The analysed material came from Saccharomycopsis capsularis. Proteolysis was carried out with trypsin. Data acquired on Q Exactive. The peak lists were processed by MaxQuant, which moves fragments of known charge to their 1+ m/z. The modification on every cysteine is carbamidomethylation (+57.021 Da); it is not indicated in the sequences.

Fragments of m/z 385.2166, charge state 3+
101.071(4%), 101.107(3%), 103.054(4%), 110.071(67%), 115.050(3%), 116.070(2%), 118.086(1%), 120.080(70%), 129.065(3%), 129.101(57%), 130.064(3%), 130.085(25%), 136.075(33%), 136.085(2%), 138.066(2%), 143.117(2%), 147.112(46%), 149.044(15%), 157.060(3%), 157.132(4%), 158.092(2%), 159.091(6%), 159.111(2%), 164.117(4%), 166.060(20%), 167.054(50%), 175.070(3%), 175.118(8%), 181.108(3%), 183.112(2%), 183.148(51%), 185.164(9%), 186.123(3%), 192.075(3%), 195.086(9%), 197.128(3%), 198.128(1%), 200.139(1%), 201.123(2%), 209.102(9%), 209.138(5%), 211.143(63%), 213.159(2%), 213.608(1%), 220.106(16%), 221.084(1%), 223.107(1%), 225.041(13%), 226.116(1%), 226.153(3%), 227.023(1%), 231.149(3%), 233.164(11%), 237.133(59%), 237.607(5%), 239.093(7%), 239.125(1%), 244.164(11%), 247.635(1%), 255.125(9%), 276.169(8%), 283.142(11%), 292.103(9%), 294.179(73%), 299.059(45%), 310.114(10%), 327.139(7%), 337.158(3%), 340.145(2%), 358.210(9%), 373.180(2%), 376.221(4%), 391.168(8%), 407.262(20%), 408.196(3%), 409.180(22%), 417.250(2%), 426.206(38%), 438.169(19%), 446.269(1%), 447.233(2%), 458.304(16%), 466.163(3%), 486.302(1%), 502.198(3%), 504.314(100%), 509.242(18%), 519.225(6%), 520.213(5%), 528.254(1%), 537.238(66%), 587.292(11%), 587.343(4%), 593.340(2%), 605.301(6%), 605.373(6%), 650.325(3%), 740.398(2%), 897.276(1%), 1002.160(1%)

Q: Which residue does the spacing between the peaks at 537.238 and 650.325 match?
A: Between the peaks lies a gap of 113.087, matching leucine or isoleucine (L/I), for which the residue mass is 113.084.

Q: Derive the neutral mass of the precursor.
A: Subtract 1.00728 from the m/z and multiply the result by 3: 1152.628 Da.

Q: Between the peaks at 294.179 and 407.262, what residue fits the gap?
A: Measured gap 113.083 versus residue mass 113.084: a match to leucine or isoleucine (L/I).

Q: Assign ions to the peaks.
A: 101.07: immonium Q, 101.11: immonium K, 110.07: immonium H, 120.08: immonium F, 129.10: y1-18, 130.09: y1-17, 147.11: y1, 183.15: int. LP-28, 195.09: int. HG, 209.14: a2, 211.14: int. LP, 237.13: b2, 276.17: y2-18, 294.18: y2, 310.11: int. HGD, 358.21: int. PLF, 391.17: b4-18, 407.26: y3, 409.18: b4, 438.17: int. HGDQ, 486.30: y4-18, 504.31: y4, 509.24: a5, 519.23: b5-18, 520.21: b5-17, 537.24: b5, 650.33: b6

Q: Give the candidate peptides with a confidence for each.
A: VHGDQLPLFK
Confidence: high, 99%